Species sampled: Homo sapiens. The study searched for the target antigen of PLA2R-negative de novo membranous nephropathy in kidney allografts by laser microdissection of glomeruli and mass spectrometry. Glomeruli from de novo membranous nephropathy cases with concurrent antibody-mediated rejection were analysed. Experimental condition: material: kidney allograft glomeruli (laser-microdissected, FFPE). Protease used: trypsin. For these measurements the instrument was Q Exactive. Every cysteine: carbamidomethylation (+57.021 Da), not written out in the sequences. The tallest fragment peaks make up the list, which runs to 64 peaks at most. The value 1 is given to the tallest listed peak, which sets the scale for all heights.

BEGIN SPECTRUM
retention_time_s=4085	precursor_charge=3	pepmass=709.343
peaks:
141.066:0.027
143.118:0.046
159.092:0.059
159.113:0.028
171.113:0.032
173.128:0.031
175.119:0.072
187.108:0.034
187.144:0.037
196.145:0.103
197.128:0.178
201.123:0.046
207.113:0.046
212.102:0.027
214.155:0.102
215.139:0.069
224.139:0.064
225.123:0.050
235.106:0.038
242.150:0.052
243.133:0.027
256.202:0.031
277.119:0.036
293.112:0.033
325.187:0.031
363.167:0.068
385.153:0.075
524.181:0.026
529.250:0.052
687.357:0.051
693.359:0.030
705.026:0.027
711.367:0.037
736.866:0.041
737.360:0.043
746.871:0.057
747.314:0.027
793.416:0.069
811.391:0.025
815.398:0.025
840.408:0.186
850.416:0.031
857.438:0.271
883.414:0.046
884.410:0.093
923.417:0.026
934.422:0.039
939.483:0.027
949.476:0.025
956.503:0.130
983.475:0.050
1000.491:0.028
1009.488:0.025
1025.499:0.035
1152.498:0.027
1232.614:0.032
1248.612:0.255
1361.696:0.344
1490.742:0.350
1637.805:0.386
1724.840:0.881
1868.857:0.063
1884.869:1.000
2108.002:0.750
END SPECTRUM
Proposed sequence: QLCSFEIYEVPWENRR (almost certain)
Chemical formula: C95H140N26O28S | Monoisotopic mass: 2125.0051 Da | Intensity explained: 70% | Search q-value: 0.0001 | Protein match: Cystatin-SN (CST1, P01037) | Location: 116-131 | Protein's organism: Homo sapiens | Observed mass: 2125.007 Da | Stretches of unproven order: Q1-L2, Y8-E9, P11-R15
Peak assignments: {"y_1": 175.119, "y_6": 857.438, "y_7": 956.503, "y_9": 1248.612, "y_10": 1361.696, "y_11": 1490.742, "y_12": 1637.805, "y_13": 1724.840, "y_14": 1884.869, "b_2": 242.150, "y_6-NH3": 840.408, "y_7-NH3": 939.483, "y_11-H2O^2": 736.866, "y_11-NH3^2": 737.360, "y_14-NH3^2": 934.422, "b_2-H2O": 224.139, "b_2-NH3": 225.123, "b_3-NH3": 385.153, "b_6-H2O": 747.314, "b_9-H2O": 1152.498, "a_2": 214.155, "int VP": 197.128, "int SF-CO": 207.113, "int EI-CO": 215.139, "int SF": 235.106, "int EI": 243.133, "int FE": 277.119, "int YE": 293.112, "int CSFE": 524.181, "immonium W": 159.092}